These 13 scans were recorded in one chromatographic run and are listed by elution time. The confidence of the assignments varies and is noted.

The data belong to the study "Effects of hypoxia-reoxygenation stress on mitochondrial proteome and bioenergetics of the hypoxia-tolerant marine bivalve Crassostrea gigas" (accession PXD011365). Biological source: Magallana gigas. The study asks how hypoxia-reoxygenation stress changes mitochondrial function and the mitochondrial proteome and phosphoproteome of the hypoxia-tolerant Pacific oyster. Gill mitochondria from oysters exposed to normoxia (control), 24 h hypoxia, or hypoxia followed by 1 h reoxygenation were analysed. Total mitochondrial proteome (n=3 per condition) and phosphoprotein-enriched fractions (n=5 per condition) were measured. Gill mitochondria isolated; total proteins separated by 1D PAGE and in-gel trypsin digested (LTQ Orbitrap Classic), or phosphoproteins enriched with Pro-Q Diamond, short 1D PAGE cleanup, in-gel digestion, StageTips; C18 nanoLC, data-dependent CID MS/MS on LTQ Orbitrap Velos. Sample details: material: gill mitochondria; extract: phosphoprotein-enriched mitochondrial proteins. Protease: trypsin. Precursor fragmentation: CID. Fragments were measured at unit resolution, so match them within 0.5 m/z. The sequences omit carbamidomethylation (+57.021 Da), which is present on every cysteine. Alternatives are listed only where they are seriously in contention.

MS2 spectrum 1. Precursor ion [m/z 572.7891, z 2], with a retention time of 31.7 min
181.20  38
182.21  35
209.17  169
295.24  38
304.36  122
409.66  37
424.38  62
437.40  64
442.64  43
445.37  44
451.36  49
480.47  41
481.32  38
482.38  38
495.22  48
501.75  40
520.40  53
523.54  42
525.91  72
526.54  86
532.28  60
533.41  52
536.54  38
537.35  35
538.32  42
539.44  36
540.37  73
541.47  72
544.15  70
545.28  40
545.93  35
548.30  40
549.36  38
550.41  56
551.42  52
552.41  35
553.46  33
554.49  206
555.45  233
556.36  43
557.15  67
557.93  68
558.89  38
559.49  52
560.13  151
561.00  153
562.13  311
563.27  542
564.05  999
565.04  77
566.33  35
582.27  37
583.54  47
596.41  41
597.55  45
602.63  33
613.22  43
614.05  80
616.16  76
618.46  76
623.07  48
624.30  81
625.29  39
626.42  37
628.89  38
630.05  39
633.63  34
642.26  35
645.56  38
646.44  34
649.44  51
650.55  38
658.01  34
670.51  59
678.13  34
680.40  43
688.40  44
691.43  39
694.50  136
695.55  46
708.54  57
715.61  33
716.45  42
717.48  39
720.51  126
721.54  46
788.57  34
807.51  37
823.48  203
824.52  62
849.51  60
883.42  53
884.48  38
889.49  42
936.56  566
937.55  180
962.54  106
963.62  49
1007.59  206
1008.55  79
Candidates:
  HALEQEVYR: 99%
Chemical formula: C50H77N15O16 | Cleavages seen: 7 of 8
Assignments: a2 = 181.20, b2 = 209.17, b3-H2O = 304.36, y3 = 437.40, b4 = 451.36, y4-H2O = 548.30, parent-H2O^2+ = 564.05, y4 = 566.33, b6-NH3 = 691.43, y5 = 694.50, y5 M+1 = 695.55, b7 = 807.51, y6 = 823.48, y6 M+1 = 824.52, y7 = 936.56, y7 M+1 = 937.55, y8 = 1007.59, y8 M+1 = 1008.55

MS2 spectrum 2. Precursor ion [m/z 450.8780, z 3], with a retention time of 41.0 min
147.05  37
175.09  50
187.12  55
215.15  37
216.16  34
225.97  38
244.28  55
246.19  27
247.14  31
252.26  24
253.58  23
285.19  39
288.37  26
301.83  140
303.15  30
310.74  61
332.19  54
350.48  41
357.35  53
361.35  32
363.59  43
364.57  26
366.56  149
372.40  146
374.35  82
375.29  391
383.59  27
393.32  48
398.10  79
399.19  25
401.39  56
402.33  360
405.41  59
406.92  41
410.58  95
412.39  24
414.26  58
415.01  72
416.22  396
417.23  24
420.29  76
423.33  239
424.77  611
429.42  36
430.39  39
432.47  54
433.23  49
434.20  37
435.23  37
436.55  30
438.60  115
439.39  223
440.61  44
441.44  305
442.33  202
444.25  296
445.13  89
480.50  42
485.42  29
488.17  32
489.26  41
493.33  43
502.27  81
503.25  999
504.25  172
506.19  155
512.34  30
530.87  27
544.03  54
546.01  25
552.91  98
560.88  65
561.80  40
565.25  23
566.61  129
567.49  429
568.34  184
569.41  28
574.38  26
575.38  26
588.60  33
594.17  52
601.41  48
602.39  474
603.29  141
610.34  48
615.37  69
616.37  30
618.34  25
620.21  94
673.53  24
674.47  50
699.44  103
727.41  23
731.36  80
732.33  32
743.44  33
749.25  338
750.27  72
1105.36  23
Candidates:
  MDSTANEVEQVK: 99%
Chemical formula: C54H91N15O23S | Cleavages seen: 8 of 11
Assignments: y1 = 147.05, y2 = 246.19, b2 = 247.14, y5^2+ or b6-H2O^2+ = 301.83, y6^2+ or b7-H2O^2+ = 366.56, y3 = 374.35, b7^2+ = 375.29, y7^2+ = 423.33, b8^2+ = 424.77, b5-H2O = 488.17, y4 = 503.25, y4 M+1 = 504.25, b5 = 506.19, y10^2+ = 552.91, y5 = 602.39, y5 M+1 = 603.29, b6 = 620.21, y6 = 731.36, y6 M+1 = 732.33, b7 = 749.25, b7 M+1 = 750.27, b10 = 1105.36

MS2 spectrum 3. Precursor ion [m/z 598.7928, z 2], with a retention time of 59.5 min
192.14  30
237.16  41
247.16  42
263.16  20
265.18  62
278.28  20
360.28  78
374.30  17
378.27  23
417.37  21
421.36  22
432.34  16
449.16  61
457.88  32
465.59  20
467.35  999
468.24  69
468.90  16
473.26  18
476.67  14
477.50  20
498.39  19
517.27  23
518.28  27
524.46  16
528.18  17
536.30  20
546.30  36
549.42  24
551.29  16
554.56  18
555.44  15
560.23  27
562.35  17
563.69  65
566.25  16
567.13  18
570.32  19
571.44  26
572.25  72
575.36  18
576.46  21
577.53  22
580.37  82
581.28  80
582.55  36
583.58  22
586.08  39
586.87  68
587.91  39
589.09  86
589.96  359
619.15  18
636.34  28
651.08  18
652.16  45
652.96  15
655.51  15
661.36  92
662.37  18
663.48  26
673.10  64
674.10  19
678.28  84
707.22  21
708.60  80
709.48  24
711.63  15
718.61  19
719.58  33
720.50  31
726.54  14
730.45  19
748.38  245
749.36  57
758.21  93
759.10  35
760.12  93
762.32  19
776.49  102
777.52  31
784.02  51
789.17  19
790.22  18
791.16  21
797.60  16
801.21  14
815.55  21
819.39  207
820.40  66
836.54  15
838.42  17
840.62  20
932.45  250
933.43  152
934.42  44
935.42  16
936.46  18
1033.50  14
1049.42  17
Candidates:
  YTLASDEIER: 99%
Chemical formula: C51H81N13O20 | Cleavages seen: 7 of 9
Assignments: a2 = 237.16, b2-H2O = 247.16, b2 = 265.18, b3-H2O = 360.28, b3 = 378.27, y3 = 417.37, b4 = 449.16, y9^2+ = 517.27, b5-H2O = 518.28, y4 = 546.30, parent-H2O^2+ = 589.96, y5 = 661.36, y5 M+1 = 662.37, y6 = 748.38, y6 M+1 = 749.36, y7 = 819.39, y7 M+1 = 820.40, y8 = 932.45, y8 M+1 = 933.43

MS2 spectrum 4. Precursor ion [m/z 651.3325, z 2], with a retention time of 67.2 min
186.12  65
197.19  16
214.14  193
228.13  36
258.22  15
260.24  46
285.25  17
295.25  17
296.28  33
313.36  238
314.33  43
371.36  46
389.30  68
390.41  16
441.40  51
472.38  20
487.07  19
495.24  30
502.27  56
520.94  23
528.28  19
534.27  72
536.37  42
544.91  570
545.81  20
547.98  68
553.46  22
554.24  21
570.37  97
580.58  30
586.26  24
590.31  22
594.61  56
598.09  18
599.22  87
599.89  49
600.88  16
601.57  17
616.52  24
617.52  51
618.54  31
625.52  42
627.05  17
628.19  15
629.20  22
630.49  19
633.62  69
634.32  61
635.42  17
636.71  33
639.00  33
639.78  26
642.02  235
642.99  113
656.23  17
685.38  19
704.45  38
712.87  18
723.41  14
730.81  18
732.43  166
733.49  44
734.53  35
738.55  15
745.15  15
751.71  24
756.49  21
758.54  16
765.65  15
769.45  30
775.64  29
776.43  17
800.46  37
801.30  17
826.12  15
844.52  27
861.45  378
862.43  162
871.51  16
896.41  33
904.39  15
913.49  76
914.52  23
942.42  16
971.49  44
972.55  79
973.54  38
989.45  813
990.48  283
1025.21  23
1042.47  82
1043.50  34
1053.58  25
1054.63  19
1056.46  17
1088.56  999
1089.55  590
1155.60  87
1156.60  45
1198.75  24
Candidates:
  NVVQEDDLEIK: 99%
Chemical formula: C55H92N14O22 | Cleavages seen: 9 of 10
Assignments: a2 = 186.12, b2 = 214.14, y2 = 260.24, b3-NH3 = 296.28, b3 = 313.36, y3-H2O = 371.36, y3 = 389.30, y3 M+1 = 390.41, b4 = 441.40, y8^2+ = 495.24, y4 = 502.27, y9^2+ = 544.91, b5 = 570.37, y5 = 617.52, parent-H2O^2+ = 642.02, b6 = 685.38, y6 = 732.43, y6 M+1 = 733.49, b7 = 800.46, b7 M+1 = 801.30, y7-NH3 = 844.52, y7 = 861.45, y7 M+1 = 862.43, b8-NH3 = 896.41, b8 = 913.49, b8 M+1 = 914.52, y8-H2O = 971.49, y8-NH3 = 972.55, y8-NH3 M+1 = 973.54, y8 = 989.45, y8 M+1 = 990.48, b9 = 1042.47, b9 M+1 = 1043.50, y9 = 1088.56, y9 M+1 = 1089.55, b10 = 1155.60, b10 M+1 = 1156.60

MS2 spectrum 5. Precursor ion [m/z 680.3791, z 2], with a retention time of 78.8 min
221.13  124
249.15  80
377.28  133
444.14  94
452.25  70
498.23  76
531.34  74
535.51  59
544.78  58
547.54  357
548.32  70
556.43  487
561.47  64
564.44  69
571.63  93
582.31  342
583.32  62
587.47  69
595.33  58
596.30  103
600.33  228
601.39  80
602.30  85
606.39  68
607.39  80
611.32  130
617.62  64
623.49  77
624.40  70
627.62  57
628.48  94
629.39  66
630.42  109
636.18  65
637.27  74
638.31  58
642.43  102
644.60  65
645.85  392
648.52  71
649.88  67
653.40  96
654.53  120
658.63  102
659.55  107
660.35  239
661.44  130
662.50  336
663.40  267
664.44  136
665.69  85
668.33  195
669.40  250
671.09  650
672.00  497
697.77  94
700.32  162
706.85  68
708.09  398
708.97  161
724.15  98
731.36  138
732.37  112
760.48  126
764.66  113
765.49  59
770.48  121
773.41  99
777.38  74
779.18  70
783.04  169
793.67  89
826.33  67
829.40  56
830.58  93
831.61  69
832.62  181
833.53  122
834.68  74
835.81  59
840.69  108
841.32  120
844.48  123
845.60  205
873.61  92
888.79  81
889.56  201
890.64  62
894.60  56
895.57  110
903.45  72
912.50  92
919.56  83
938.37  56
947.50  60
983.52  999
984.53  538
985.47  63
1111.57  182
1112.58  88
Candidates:
  TFQPLIESTPVK: 99%
Chemical formula: C63H102N14O19 | Cleavages seen: 6 of 11
Assignments: a2 = 221.13, b2 = 249.15, b3 = 377.28, y4 = 444.14, y5 = 531.34, y10^2+ = 556.43, y6 = 660.35, y6 M+1 = 661.44, parent-H2O^2+ = 671.09, b6 = 700.32, y7 = 773.41, b7 = 829.40, y9 = 983.52, y9 M+1 = 984.53, y10 = 1111.57, y10 M+1 = 1112.58

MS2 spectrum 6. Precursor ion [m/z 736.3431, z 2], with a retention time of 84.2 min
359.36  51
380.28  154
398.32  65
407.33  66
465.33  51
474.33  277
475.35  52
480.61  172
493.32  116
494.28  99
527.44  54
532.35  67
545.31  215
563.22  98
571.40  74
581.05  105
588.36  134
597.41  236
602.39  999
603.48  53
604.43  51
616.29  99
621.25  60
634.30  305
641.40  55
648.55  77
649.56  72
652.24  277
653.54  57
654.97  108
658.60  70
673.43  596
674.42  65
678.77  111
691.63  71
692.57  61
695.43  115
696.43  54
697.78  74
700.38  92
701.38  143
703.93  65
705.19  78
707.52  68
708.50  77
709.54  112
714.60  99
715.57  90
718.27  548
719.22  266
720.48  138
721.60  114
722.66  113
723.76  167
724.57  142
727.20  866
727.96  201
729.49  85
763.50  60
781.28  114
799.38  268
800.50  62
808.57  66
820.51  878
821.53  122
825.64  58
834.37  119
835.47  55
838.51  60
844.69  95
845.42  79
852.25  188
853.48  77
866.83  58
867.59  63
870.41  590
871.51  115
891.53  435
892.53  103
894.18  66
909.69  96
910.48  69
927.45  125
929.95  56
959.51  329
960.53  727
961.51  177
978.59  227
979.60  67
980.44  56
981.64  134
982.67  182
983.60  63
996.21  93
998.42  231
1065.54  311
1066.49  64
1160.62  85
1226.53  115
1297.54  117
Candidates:
  DYQSSAFAGADLAR: 99%
Chemical formula: C63H94N18O23 | Cleavages seen: 12 of 13
Assignments: y3 = 359.36, b3 = 407.33, y4 = 474.33, y4 M+1 = 475.35, b4 = 494.28, y5-H2O = 527.44, y5 = 545.31, b5-H2O = 563.22, y12^2+ = 597.41, y6 = 602.39, y6 M+1 = 603.48, b6-H2O = 634.30, b6 = 652.24, y7 = 673.43, y7 M+1 = 674.42, parent-H2O^2+ = 727.20, b7-H2O = 781.28, b7 = 799.38, b7 M+1 = 800.50, y8 = 820.51, y8 M+1 = 821.53, b8 = 870.41, b8 M+1 = 871.51, y9 = 891.53, y9 M+1 = 892.53, b9 = 927.45, y10 = 978.59, y10 M+1 = 979.60, b10 = 998.42, y11 = 1065.54, y11 M+1 = 1066.49, b12 = 1226.53, b13 = 1297.54

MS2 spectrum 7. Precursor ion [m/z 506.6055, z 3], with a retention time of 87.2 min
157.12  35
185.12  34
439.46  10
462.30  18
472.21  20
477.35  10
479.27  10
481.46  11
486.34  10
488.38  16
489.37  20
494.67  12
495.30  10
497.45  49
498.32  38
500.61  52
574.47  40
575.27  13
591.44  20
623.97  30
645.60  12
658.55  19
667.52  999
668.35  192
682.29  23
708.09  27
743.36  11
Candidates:
  AISVWEEKLPMSK: 99%
Chemical formula: C69H112N16O20S | Cleavages seen: 3 of 12
Assignments: a2 = 157.12, b2 = 185.12, parent-H2O^3+ = 500.61, y9^2+ = 574.47, y10^2+ = 623.97, y11^2+ = 667.52

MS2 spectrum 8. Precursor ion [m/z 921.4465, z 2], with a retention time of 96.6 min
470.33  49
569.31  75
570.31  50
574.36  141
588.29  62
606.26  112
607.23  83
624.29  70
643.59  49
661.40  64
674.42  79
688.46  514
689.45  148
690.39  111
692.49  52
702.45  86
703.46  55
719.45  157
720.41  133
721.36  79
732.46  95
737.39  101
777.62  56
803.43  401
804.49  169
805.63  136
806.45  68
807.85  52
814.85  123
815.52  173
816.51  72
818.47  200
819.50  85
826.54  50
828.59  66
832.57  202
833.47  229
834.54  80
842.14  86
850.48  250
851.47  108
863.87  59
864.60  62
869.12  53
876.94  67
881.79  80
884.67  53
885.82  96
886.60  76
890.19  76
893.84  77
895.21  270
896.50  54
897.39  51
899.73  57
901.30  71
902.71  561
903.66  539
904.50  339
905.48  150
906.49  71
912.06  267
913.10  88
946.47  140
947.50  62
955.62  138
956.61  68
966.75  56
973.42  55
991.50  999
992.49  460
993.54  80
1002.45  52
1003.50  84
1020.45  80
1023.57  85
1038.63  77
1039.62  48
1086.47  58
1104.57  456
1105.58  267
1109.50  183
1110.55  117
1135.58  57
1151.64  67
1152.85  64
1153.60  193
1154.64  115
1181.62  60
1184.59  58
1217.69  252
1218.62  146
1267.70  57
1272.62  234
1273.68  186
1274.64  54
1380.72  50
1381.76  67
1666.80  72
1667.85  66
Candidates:
  SATSNYLLSTDPTDLSR with an M+1 precursor: 90%
Chemical formula: C77H125N21O31 | Cleavages seen: 9 of 16
Assignments: y5-NH3 = 574.36, b6-H2O = 606.26, b6 = 624.29, y6 = 688.46, y6 M+1 = 689.45, b7-H2O = 719.45, b7 = 737.39, y7 = 803.43, y7 M+1 = 804.49, b8-NH3 = 833.47, b8-NH3 M+1 = 834.54, y15^2+ = 842.14, b8 = 850.48, b8 M+1 = 851.47, y8 = 904.50, y8 M+1 = 905.48, parent-H2O^2+ = 912.06, y9-H2O = 973.42, y9 = 991.50, y9 M+1 = 992.49, b10-H2O = 1020.45, b10 = 1038.63, b10 M+1 = 1039.62, y10 = 1104.57, y10 M+1 = 1105.58, b11-H2O = 1135.58, b11 = 1153.60, b11 M+1 = 1154.64, y11 = 1217.69, y11 M+1 = 1218.62, y12 = 1380.72, b16 = 1666.80, b16 M+1 = 1667.85

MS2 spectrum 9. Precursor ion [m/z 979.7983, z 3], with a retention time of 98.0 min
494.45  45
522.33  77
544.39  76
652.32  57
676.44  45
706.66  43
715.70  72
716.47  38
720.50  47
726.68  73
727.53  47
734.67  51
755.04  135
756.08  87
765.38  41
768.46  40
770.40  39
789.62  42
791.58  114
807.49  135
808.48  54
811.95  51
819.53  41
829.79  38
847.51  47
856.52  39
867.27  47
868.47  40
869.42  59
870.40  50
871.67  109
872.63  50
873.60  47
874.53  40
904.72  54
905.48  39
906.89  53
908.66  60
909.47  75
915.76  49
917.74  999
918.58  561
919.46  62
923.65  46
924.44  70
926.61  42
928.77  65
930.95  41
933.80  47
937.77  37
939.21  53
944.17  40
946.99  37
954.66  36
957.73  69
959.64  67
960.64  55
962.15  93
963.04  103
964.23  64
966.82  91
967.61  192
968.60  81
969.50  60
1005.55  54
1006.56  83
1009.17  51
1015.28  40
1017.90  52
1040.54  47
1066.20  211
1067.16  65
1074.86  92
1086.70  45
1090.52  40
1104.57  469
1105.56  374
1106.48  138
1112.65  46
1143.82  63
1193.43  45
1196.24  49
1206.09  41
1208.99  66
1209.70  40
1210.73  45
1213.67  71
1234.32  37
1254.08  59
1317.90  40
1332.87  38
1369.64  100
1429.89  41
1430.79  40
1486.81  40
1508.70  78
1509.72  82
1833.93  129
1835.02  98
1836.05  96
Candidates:
  HAIEAPTSPTVPDIGPEGYTLDENEER: 98%
Chemical formula: C126H193N33O48 | Cleavages seen: 8 of 26
Assignments: b5 = 522.33, y5 = 676.44, b7 = 720.50, y13^2+ = 755.04, b8 = 807.49, b8 M+1 = 808.48, y16^2+ = 917.74, y17^2+ or b19^2+ = 966.82, y19^2+ = 1066.20, b11 = 1104.57, b11 M+1 = 1105.56, b23^2+ = 1196.24, b14 = 1429.89, b14 M+1 = 1430.79, b15 = 1486.81, y13 = 1508.70, y13 M+1 = 1509.72, y16 = 1833.93, y16 M+1 = 1835.02

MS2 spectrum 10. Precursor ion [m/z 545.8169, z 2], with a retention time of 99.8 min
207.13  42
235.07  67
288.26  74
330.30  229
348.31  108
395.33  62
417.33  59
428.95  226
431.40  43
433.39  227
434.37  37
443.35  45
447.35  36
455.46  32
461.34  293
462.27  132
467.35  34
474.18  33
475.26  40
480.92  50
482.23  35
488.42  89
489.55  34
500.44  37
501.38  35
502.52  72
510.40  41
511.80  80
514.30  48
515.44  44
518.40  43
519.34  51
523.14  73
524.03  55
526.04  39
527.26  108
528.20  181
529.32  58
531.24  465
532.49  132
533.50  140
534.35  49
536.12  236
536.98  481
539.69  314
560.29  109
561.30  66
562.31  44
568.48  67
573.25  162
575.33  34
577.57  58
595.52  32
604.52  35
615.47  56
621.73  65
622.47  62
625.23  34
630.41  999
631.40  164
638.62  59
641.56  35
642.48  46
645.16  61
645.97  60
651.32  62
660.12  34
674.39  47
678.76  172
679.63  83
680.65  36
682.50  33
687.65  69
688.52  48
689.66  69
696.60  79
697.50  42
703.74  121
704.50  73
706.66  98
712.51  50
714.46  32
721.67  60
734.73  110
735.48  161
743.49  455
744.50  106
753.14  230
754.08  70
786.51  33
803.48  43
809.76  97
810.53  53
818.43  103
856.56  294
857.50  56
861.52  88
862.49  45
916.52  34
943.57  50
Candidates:
  FSLIVNELR: 50%
  FSLLVNELR: 50%
Assignments under the best match: a2 = 207.13, b2 = 235.07, y2 = 288.26, b3-H2O = 330.30, b3 = 348.31, y3 = 417.33, y7^2+ = 428.95, b4-H2O = 443.35, b4 = 461.34, y4-NH3 = 514.30, y4 = 531.24, parent-H2O^2+ = 536.98, b5 = 560.29, y5 = 630.41, y5 M+1 = 631.40, b6 = 674.39, y6 = 743.49, y6 M+1 = 744.50, b7-NH3 = 786.51, b7 = 803.48, y7 = 856.56, y7 M+1 = 857.50, b8 = 916.52, y8 = 943.57

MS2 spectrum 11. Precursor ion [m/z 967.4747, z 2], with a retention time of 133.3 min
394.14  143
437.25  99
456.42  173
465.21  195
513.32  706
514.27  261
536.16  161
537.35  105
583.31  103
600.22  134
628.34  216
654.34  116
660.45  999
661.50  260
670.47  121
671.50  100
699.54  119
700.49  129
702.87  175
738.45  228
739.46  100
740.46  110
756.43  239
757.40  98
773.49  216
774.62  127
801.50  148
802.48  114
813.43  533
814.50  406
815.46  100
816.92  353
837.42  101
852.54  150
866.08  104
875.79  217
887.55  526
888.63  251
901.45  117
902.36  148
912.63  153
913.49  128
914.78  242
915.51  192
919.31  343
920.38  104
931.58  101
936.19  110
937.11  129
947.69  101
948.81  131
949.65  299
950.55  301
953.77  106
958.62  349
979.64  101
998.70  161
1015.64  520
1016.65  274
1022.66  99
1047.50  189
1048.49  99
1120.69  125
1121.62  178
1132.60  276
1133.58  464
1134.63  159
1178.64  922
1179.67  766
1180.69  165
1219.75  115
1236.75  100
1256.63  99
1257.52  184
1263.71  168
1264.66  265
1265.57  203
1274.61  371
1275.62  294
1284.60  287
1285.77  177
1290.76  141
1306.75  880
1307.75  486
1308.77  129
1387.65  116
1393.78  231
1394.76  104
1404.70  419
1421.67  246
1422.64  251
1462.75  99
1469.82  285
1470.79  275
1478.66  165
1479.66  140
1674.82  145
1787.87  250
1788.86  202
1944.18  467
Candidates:
  YDDAYQYQNIFGPLVK: 99%
Chemical formula: C91H128N20O27 | Cleavages seen: 11 of 15
Assignments: b3 = 394.14, a4 = 437.25, y4 = 456.42, b4 = 465.21, y5 = 513.32, y5 M+1 = 514.27, a5 = 600.22, b5 = 628.34, y6 = 660.45, y6 M+1 = 661.50, b6 or y7-NH3 = 756.43, y7 = 773.49, y7 M+1 = 774.62, y8 = 887.55, y8 M+1 = 888.63, b7-H2O = 901.45, b7-NH3 = 902.36, b7 = 919.31, b7 M+1 = 920.38, parent-H2O^2+ = 958.62, y9 = 1015.64, y9 M+1 = 1016.65, b8 = 1047.50, b8 M+1 = 1048.49, y10 = 1178.64, y10 M+1 = 1179.67, b10-H2O = 1256.63, b10-NH3 = 1257.52, b10 = 1274.61, b10 M+1 = 1275.62, y11 = 1306.75, y11 M+1 = 1307.75, b11 = 1421.67, b11 M+1 = 1422.64, y12 = 1469.82, y12 M+1 = 1470.79, b12 = 1478.66, b12 M+1 = 1479.66, b15 = 1787.87, b15 M+1 = 1788.86

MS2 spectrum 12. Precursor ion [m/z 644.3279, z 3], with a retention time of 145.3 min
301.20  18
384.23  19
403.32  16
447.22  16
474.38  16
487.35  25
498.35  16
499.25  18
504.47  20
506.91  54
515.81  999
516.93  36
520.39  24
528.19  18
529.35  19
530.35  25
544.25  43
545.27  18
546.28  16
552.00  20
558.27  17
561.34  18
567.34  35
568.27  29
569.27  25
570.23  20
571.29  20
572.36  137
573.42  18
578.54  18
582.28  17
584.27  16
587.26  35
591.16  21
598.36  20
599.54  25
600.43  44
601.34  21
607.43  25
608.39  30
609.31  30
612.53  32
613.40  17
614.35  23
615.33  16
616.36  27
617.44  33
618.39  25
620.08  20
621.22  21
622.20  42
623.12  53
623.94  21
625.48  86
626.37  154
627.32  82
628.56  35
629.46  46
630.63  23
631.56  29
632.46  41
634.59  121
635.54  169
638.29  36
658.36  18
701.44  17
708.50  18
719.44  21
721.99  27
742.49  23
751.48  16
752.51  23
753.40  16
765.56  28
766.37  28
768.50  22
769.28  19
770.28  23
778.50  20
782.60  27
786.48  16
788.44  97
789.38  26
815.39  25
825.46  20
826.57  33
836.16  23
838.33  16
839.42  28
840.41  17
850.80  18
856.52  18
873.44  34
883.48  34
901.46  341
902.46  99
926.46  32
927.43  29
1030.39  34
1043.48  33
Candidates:
  FLDIADLIPQM[+15.9949]NPGGTGR: 99%
Chemical formula: C84H135N23O27S | Cleavages seen: 3 of 17
Assignments: y10^2+ = 515.81, y6 = 544.25, y6 M+1 = 545.27, y11^2+ = 572.36, b7 = 788.44, b7 M+1 = 789.38, b8 = 901.46, b8 M+1 = 902.46, y10 = 1030.39

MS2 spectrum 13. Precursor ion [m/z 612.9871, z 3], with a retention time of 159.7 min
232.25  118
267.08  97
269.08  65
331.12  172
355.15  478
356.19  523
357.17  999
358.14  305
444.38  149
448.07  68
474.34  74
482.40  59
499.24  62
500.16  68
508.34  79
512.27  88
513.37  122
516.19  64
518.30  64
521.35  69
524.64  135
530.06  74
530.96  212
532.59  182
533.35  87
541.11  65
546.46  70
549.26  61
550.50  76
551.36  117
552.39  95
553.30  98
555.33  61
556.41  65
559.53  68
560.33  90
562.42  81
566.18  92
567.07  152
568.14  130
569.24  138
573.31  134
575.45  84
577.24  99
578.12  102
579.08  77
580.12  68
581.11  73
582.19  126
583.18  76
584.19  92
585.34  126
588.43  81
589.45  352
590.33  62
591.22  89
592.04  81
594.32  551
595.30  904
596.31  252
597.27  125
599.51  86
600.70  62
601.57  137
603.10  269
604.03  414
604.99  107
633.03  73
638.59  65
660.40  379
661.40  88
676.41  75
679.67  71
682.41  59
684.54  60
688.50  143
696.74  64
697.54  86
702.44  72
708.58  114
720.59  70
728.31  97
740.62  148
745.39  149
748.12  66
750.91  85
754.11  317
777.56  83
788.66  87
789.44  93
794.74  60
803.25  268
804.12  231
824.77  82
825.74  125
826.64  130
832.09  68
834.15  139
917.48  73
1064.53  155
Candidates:
  AVDDQFIQFLSELVGR: 90%
Chemical formula: C83H129N21O26 | Cleavages seen: 11 of 15
Assignments: y2 = 232.25, y3 = 331.12, y4 = 444.38, y5-H2O = 555.33, y5 = 573.31, b10^2+ = 589.45, b11^2+ = 633.03, y6 = 660.40, y6 M+1 = 661.40, b6 = 676.41, b12^2+ = 697.54, b13^2+ = 754.11, b7 = 789.44, b15^2+ = 832.09, y14^2+ = 834.15, b8 = 917.48, b9 = 1064.53